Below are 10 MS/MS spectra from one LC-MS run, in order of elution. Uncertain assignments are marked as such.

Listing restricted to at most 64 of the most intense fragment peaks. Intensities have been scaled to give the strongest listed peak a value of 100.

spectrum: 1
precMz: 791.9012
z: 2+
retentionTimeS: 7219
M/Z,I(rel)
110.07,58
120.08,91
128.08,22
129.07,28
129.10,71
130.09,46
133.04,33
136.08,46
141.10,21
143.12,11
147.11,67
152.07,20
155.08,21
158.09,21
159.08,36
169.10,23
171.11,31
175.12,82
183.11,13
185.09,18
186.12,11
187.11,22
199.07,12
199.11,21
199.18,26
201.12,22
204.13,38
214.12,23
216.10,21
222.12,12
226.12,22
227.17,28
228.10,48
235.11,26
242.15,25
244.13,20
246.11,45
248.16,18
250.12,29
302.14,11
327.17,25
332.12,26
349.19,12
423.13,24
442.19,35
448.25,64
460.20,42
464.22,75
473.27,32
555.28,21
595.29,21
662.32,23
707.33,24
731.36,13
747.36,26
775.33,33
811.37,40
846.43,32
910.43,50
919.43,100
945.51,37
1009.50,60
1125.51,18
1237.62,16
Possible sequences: {"TGSVDIVVTDM[+15.9949]PFGK isolated at M+1": "99%"}
Intensity explained: 47% | Cleavages seen: 11 of 14 | From protein: THUMP domain containing 3 (THUMPD3, H0ZJK0) | Residues: 401-415 | Order taken from the database: T1-G2, T9-D10, P12-F13
Assignments:
147.11 y_1
204.13 y_2
448.25 y_4
595.29 y_5
811.37 y_7
910.43 y_8
1009.50 y_9
1237.62 y_11
159.08 b_2
246.11 b_3
460.20 b_5
129.10 y_1-H2O
130.09 y_1-NH3
186.12 y_2-H2O
187.11 y_2-NH3
846.43 y_8-CH4SO
945.51 y_9-CH4SO
228.10 b_3-H2O
327.17 b_4-H2O
442.19 b_5-H2O
555.28 b_6-H2O
226.12 int(GSV-H2O)
244.13 int(GSV)
302.14 int(SVD)
120.08 imm(F)

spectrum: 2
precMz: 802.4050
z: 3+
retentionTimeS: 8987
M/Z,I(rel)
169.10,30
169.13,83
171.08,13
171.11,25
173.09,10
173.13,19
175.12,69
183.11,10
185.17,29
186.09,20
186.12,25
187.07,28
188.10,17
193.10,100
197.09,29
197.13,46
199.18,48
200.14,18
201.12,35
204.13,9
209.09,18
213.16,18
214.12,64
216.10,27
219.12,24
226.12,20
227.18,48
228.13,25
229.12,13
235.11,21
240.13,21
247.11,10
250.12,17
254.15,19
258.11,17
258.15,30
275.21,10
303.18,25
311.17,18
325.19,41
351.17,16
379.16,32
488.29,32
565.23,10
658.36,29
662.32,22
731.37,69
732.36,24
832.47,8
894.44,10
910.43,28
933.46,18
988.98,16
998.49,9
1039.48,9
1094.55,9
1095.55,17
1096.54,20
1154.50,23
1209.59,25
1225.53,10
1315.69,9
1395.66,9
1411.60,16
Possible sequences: {"VNPVQGITAQWDFDKNEWKK isolated at M+2": "85%", "VNPVQ[+0.9840]GITAQWDFDKNEWKK isolated at M+1": "5%"}
The 1 Da shift has two readings: isotope or deamidation.
Intensity explained: 15% | Cleavages seen: 8 of 19 | From protein: Cytochrome c oxidase subunit 4 isoform 1, mitochondrial (LOC100222254, A0A674HPN4) | Residues: 445-464 | Order taken from the database: V1-N2, V4-Q5, G6-Q10, F13-D14, K15-W18
Assignments for the leading candidate:
275.21 y_2
832.47 y_6
1094.55 y_8
1209.59 y_9
1395.66 y_10
933.46 y_15^2
1095.55 y_18^2
214.12 b_2
311.17 b_3
988.98 y_16-NH3^2
197.09 b_2-NH3
186.12 a_2

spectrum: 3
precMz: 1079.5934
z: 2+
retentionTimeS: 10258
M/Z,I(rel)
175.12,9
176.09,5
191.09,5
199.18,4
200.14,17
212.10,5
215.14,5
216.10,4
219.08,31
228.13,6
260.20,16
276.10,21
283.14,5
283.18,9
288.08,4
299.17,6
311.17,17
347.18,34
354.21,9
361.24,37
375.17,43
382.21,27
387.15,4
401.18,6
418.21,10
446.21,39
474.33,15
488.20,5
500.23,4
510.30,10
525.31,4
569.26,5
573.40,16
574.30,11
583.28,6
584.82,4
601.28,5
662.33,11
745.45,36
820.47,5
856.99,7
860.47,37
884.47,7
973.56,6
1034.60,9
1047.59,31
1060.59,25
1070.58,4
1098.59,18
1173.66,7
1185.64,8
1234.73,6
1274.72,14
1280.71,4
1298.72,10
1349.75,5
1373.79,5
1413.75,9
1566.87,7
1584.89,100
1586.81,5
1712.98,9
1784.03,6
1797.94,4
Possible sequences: {"M[+15.9949]AGVAKPNVTISIN[+0.9840]GDVITIK": "99%"}
Intensity explained: 87% | Cleavages seen: 15 of 20 | From protein: Fatty acid binding protein 4 (LOC100223994, H0ZN48) | Residues: 33-53 | Order taken from the database: M1-A2, P7-N8, T10-I11, G15-D16, I20-K21
Assignments:
260.20 y_2
361.24 y_3
474.33 y_4
573.40 y_5
745.45 y_7
860.47 y_8
973.56 y_9
1060.59 y_10
1274.72 y_12
1373.79 y_13
1584.89 y_15
1712.98 y_16
856.99 y_16^2
1784.03 y_17
219.08 b_2
276.10 b_3
375.17 b_4
446.21 b_5
574.30 b_6
884.47 b_9
1098.59 b_11
1185.64 b_12
1298.72 b_13
1413.75 b_14
1797.94 b_18
1566.87 y_15-H2O
212.10 b_3-CH4SO
311.17 b_4-CH4SO
382.21 b_5-CH4SO
510.30 b_6-CH4SO
820.47 b_9-CH4SO
1034.60 b_11-CH4SO
1280.71 b_13-H2O
1349.75 b_14-CH4SO
191.09 a_2
347.18 a_4
418.21 a_5
1047.59 precursor-CH4SO^2
1070.58 precursor-H2O^2
200.14 int(AK)
215.14 int(TI)
228.13 int(AGV)
288.08 int(N[+0.9840]GD)
299.17 int(AGVA)
387.15 int(N[+0.9840]GDV)
525.31 int(PNVTI)

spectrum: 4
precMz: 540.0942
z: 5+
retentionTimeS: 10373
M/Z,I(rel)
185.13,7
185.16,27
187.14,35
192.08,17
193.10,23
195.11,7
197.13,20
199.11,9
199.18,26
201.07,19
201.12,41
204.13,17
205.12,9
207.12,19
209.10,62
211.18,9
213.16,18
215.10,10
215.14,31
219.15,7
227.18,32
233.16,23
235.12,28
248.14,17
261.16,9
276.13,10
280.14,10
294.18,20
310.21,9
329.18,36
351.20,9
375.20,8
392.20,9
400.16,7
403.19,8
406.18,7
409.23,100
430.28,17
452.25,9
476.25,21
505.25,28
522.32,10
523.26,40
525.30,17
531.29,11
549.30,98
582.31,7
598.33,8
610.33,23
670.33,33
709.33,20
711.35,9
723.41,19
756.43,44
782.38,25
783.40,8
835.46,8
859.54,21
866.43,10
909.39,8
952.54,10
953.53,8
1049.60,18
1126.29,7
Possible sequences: {"AHAGSVFLTLLHFDHPPVPHIPHR isolated at M+1": "90%"}
Intensity explained: 33% | Cleavages seen: 9 of 23 | Order taken from the database: A1-H2, G4-V6, L8-H15, P17-V18, P19-H20, P22-R24
Assignments:
409.23 y_3
205.12 y_3^2
522.32 y_4
756.43 y_6
952.54 y_8
1049.60 y_9
525.30 y_9^2
209.10 b_2
280.14 b_3
523.26 b_6
670.33 b_7
392.20 y_3-NH3
406.18 b_5-H2O
505.25 b_6-H2O
294.18 int(PPV)
400.16 int(HFD)

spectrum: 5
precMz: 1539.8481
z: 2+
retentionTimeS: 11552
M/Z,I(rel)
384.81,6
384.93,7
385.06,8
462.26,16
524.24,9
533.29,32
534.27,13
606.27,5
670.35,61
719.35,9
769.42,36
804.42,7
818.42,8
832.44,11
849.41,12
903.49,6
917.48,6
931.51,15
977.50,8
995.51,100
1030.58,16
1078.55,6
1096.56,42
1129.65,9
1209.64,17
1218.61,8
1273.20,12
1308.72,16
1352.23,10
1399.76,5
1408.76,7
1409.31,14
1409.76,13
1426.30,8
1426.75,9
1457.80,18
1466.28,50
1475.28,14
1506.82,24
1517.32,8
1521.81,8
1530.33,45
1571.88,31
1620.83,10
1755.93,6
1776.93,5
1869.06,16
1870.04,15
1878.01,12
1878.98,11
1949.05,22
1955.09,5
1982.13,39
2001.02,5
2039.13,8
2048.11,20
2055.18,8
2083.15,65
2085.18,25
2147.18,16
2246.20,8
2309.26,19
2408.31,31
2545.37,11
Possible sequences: {"LLGQC[+57.0215]FLVVVATRNPSLLTPEVHASLDK isolated at M+1": "99%"}
Intensity explained: 77% | Cleavages seen: 20 of 27 | Order taken from the database: L1-F6, T12-R13, P20-E21
Assignments:
462.26 y_4
533.29 y_5
670.35 y_6
769.42 y_7
995.51 y_9
1096.56 y_10
1209.64 y_11
1409.76 y_13
1506.82 y_14
1620.83 y_15
1878.01 y_17
1949.05 y_18
2048.11 y_19
2147.18 y_20
719.35 b_6
832.44 b_7
931.51 b_8
1030.58 b_9
1129.65 b_10
1571.88 b_14
1755.93 b_16
1869.06 b_17
1982.13 b_18
2083.15 b_19
2309.26 b_21
2408.31 b_22
2545.37 b_23
1273.20 b_23^2
1308.72 b_24^2
1352.23 b_25^2
1408.76 b_26^2
1466.28 b_27^2
977.50 y_9-H2O
1078.55 y_10-H2O
1399.76 b_26-H2O^2
2055.18 a_19
1530.33 precursor-H2O^2

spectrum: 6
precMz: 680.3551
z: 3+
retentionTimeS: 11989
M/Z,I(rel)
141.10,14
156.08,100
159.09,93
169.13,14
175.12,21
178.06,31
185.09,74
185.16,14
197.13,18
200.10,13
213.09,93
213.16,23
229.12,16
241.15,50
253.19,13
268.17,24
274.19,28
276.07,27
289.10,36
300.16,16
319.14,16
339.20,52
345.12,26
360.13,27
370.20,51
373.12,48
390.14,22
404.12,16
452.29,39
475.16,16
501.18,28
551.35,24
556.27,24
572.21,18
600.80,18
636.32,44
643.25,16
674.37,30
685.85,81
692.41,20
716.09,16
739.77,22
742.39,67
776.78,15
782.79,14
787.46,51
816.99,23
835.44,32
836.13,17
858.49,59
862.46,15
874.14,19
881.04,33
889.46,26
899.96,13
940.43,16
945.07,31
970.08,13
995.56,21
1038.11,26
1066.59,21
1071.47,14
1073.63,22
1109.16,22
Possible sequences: {"[+27.9949]-LVEWIVAQC[+57.0215]GAAVGRPER": "35%"}
Assignments:
175.12 y_1
600.80 y_11^2
636.32 y_12^2
685.85 y_13^2
742.39 y_14^2
835.44 y_15^2
899.96 y_16^2
241.15 b_2
370.20 b_3
556.27 b_4
213.16 a_2
200.10 int(GAA)
289.10 int(C[+57.0215]GA)
360.13 int(AQC[+57.0215])
159.09 imm(W)

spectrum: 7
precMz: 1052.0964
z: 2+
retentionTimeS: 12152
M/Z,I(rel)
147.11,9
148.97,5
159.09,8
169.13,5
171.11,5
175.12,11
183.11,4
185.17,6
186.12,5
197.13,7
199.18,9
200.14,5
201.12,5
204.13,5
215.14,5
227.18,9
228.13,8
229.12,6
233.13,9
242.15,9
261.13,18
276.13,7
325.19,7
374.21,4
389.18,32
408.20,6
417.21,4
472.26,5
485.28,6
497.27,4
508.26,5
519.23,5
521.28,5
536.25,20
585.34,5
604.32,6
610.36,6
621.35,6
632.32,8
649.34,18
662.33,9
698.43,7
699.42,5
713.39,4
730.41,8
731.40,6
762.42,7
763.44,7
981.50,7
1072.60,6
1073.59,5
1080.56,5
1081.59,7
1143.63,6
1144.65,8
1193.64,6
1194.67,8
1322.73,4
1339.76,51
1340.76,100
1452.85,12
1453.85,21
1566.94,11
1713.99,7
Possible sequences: {"M[+15.9949]LQFLLPVATQIQQDVIK isolated at M+2": "99%"}
Intensity explained: 55% | Cleavages seen: 8 of 17 | Order taken from the database: M1-L2, Q3-F4, P7-V8, T10-I12, Q13-I17
Assignments:
147.11 y_1
730.41 y_6
1072.60 y_9
1143.63 y_10
1339.76 y_12
1452.85 y_13
261.13 b_2
536.25 b_4
649.34 b_5
762.42 b_6
713.39 y_6-NH3
1322.73 y_12-NH3
197.13 b_2-CH4SO
325.19 b_3-CH4SO
472.26 b_4-CH4SO
519.23 b_4-NH3
585.34 b_5-CH4SO
632.32 b_5-NH3
233.13 a_2
508.26 a_4
497.27 int(PVATQ)
610.36 int(PVATQI)
1340.76 y_12 M+1
1453.85 y_13 M+1

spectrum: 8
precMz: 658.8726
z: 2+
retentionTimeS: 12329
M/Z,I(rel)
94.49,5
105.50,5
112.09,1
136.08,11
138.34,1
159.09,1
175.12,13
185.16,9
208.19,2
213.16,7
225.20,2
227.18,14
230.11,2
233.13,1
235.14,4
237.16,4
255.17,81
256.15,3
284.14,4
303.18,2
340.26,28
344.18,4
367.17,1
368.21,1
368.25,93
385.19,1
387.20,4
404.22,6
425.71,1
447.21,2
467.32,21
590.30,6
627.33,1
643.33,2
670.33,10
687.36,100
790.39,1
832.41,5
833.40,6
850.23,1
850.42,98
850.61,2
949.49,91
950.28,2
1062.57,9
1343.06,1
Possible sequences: {"[+27.9949]-LLIVYPWTQR": "90%"}
Intensity explained: 95% | Cleavages seen: 8 of 9 | Order taken from the database: L1-L2
Assignments:
175.12 y_1
303.18 y_2
404.22 y_3
590.30 y_4
687.36 y_5
344.18 y_5^2
850.42 y_6
425.71 y_6^2
949.49 y_7
1062.57 y_8
255.17 b_2
368.25 b_3
467.32 b_4
387.20 y_3-NH3
670.33 y_5-NH3
832.41 y_6-H2O
833.40 y_6-NH3
237.16 b_2-H2O
227.18 a_2
340.26 a_3
185.16 int(IV-CO)
213.16 int(IV)
230.11 int(TQ)
284.14 int(PW)
367.17 int(PWT-H2O)
385.19 int(PWT)
112.09 imm(R-NH3)
136.08 imm(Y)
159.09 imm(W)

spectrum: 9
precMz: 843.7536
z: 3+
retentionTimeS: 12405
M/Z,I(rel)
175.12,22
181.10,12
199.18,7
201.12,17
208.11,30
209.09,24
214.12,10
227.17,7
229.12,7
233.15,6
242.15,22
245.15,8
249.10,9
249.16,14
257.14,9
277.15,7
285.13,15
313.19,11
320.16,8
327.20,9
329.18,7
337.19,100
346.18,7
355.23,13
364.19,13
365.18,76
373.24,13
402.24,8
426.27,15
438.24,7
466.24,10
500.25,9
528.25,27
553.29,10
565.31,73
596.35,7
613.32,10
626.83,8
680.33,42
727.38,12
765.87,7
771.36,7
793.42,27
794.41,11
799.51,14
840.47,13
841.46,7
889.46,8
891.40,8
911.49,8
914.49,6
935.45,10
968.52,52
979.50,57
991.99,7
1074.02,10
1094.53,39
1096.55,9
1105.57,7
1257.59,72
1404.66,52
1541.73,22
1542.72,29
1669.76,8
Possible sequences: {"QPGVYISIQHFYDWIDYNIR isolated at M+2": "99%"}
Intensity explained: 71% | Cleavages seen: 13 of 19 | Order taken from the database: Q1-Y5, S7-I8, N18-I19
Assignments:
175.12 y_1
402.24 y_3
565.31 y_4
680.33 y_5
793.42 y_6
979.50 y_7
1094.53 y_8
1257.59 y_9
1404.66 y_10
1541.73 y_11
771.36 y_11^2
1669.76 y_12
935.45 y_14^2
991.99 y_15^2
208.11 b_2-H2O
209.09 b_2-NH3
365.18 b_4-NH3
528.25 b_5-NH3
727.38 b_7-H2O
840.47 b_8-H2O
968.52 b_9-H2O
1105.57 b_10-H2O
553.29 b_10-H2O^2
626.83 b_11-H2O^2
765.87 b_13-H2O^2
201.12 int(IS)
229.12 int(ID)
242.15 int(IQ)
249.16 int(YI-CO)
257.14 int(HF-CO)
277.15 int(YI)
285.13 int(HF)
320.16 int(GVY)
329.18 int(SIQ)
466.24 int(SIQH)
1542.72 y_11 M+1

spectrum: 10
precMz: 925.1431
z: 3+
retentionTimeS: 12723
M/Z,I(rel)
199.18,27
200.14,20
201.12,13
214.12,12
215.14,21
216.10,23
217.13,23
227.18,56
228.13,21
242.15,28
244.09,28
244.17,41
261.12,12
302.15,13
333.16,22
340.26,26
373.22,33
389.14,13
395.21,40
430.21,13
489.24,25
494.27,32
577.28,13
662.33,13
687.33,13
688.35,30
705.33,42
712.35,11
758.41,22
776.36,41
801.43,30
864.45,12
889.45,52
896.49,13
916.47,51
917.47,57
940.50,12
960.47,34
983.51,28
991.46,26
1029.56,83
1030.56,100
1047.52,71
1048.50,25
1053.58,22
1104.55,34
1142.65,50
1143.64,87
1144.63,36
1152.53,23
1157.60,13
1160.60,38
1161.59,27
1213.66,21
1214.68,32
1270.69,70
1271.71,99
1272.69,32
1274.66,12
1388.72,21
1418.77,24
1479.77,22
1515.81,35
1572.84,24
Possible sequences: {"SGEKPLLGGTLMEDAILSAIAAM[+15.9949]NEPK isolated at M+1": "90%"}
Intensity explained: 18% | Cleavages seen: 9 of 26 | From protein: Heterochromatin protein 1-binding protein 3 (HP1BP3, A0A674HNI1) | Residues: 330-356 | Order taken from the database: S1-T10, M12-I16, A22-E25, P26-K27
Assignments:
244.17 y_2
705.33 y_6
776.36 y_7
889.45 y_8
960.47 y_9
1047.52 y_10
1160.60 y_11
940.50 b_10
1053.58 b_11
896.49 y_9-CH4SO

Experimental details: The biological material was derived from Taeniopygia guttata. Proteins were cut into peptides with trypsin. Acquired on Q Exactive with HCD.